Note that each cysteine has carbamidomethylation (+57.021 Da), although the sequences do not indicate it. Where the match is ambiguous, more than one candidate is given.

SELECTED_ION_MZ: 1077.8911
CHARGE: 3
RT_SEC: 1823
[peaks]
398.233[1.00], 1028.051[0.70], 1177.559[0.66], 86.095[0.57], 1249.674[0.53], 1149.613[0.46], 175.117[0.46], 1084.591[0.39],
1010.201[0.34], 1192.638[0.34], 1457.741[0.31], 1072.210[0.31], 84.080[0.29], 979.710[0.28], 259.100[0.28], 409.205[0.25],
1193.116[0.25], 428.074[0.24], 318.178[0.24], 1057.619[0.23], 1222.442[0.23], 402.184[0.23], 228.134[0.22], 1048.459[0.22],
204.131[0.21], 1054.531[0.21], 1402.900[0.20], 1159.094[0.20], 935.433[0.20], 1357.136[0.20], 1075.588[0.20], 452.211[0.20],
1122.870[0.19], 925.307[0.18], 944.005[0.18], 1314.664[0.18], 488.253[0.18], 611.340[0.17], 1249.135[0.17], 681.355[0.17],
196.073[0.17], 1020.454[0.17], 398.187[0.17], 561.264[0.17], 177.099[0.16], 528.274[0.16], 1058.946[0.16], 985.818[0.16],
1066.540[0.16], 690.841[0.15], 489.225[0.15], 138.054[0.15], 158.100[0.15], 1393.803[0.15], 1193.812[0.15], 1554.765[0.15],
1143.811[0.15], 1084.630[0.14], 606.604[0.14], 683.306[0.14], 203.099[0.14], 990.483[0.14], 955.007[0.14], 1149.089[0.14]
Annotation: y_20^2 1028.051, b_11 1177.559, imm L/I 86.095, y_21^2 1084.591, y_23^2 1192.638, y_28^2 1457.741, precursor-NH3^3 1072.210, imm K-NH3 84.080, b_3 318.178, y_2 204.131, b_9 935.433, y_21-H2O^2 1075.588, int(PAGPE) 452.211, y_18^2 944.005, a_2 177.099
Best hit: GFLNSSELSELPAGPETEGFLKDQLALAIGK
Confidence in the match: low, 60%
Other contenders: none in contention
Observed mass: 3230.651 Da

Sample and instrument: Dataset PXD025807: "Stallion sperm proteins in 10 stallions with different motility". Species of origin: Equus caballus. Recorded for this sample: material: spermatozoa; method: reversed-phase UHPLC, positive ESI, Q-TOF, auto MS/MS, label-free. Proteolysis: trypsin. How were the ions fragmented? By CID.